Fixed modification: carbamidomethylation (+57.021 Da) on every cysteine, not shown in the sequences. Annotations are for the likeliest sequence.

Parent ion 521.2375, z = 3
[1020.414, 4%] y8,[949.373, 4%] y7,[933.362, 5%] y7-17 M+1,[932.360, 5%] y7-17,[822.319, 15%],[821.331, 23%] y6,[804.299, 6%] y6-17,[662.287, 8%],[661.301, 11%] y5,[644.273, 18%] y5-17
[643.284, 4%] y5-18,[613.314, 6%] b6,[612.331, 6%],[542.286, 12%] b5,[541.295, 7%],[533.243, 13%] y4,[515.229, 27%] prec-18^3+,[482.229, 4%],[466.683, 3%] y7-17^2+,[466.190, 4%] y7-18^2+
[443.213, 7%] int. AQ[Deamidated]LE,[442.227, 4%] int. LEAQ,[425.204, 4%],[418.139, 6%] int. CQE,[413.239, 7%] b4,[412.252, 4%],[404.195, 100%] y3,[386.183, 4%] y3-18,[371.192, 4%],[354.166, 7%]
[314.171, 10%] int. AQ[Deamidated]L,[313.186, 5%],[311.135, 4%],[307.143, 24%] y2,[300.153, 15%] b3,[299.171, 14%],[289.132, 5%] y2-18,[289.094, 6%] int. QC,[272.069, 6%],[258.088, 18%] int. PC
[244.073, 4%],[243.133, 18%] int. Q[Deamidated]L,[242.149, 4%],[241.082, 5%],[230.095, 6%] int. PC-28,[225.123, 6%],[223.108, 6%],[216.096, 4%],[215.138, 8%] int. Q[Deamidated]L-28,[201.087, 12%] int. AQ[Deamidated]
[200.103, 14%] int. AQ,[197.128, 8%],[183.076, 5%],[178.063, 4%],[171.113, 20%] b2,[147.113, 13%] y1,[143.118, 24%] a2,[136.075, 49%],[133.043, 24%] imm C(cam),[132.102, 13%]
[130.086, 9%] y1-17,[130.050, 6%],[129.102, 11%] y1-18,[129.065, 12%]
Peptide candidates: {"VAQ[Deamidated]LEAQCQEPCK": "80%", "VAQLEAQCQEPCK with an M+1 precursor": "10%"}
Protein match: Fibrinogen gamma chain (FGG, P02679) | Protein positions: 154-166 | Taxon: Homo sapiens | Observed mass: 1560.691 Da

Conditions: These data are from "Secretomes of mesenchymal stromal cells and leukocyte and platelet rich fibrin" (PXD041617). Sampled organism(s): Homo sapiens. Recorded for this sample: material: L-PRF conditioned medium; extract: conditioned medium, 3 kDa ultrafiltration. Peptides were produced with trypsin as the protease. The instrument was LTQ Orbitrap Elite, and the fragmentation method was HCD.